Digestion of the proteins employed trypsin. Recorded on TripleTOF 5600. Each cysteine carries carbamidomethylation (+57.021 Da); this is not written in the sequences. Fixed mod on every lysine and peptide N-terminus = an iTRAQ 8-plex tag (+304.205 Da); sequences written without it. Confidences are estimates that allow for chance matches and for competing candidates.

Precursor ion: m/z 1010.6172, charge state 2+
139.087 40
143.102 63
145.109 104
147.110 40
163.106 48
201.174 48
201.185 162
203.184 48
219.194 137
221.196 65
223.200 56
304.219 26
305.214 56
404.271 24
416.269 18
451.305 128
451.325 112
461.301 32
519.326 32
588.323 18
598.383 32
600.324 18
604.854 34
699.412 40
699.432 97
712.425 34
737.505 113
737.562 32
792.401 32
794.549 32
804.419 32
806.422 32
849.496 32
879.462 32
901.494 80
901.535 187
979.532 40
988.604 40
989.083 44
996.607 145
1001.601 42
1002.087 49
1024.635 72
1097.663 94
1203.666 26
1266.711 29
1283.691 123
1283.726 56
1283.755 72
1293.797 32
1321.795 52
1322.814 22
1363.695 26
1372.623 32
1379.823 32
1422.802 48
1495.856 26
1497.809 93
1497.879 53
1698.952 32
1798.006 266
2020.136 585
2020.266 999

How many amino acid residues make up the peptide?
10 amino acid residues.

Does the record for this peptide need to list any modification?
Modifications to report: none.

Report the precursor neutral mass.
2019.220 Da = 2 × (m/z − 1.00728).

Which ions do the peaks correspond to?
451.325	y1 +K
598.383	y2 +F
699.432	y3 +T
996.607	y6 +PSI
1097.663	y7 +T
1283.726	y9 +GE
737.505	b1 +K
794.549	b2 +G
1024.635	b4 +ET
604.854	b6^2+ +PS
1321.795	b7 +I
1266.711	y9-17
1293.797	a7
1001.601	parent-18^2+
1002.087	parent-17^2+
305.214	intact tag

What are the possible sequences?
KGETPSITFK
Chance of being right: 99%